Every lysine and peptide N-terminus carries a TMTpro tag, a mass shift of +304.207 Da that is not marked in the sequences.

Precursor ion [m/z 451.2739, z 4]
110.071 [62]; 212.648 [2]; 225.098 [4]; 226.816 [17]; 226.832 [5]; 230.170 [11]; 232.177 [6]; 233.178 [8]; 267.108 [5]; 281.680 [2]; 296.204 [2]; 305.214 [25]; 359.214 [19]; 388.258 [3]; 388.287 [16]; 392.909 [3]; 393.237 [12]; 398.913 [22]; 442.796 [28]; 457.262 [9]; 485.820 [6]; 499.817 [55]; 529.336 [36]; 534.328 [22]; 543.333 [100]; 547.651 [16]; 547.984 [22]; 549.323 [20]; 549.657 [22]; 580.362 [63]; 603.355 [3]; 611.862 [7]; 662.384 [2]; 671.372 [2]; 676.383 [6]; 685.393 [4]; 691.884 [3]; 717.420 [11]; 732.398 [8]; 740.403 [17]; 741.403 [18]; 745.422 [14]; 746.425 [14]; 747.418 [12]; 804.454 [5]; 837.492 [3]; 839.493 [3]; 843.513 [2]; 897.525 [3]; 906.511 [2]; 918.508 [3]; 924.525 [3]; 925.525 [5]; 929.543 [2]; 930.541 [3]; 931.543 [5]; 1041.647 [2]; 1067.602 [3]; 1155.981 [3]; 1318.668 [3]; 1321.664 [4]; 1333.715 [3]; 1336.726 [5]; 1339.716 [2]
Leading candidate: FKNSHEK (high)
Modified residues: only the fixed ones | Chemical formula: C63[13C]21H135N15[15N]6O21 | Theoretical neutral mass: 1801.0668 Da | Mass error: -0.2 ppm | Intensity explained: 52% | Backbone bonds with an ion: 5 of 6 | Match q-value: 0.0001 | Taxon: Bdellovibrio bacteriovorus
Annotation: 110.071: immonium H, 225.098: internal SH, 267.108: internal HE, 281.680: y2-H2O(2+), 305.214: tag ion, 359.214: y3(2+), 442.796: b2(2+), 499.817: b3(2+), 534.328: b4-H2O(2+), 543.333: b4(2+), 580.362: y2, 603.355: b5-NH3(2+), 611.862: b5(2+), 676.383: b6(2+), 717.420: y3, 804.454: y4

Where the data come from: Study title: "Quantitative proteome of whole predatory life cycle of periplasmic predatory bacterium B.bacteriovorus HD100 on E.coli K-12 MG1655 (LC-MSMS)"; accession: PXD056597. The biological material was derived from Bdellovibrio bacteriovorus HD100. Sample details: strain: HD100 and K-12 MG1655; material: cell pellet; genotype: wild type; medium: Ca/HEPES buffer. The peptides come from proteins digested with trypsin. MS instrument: Orbitrap Fusion Lumos.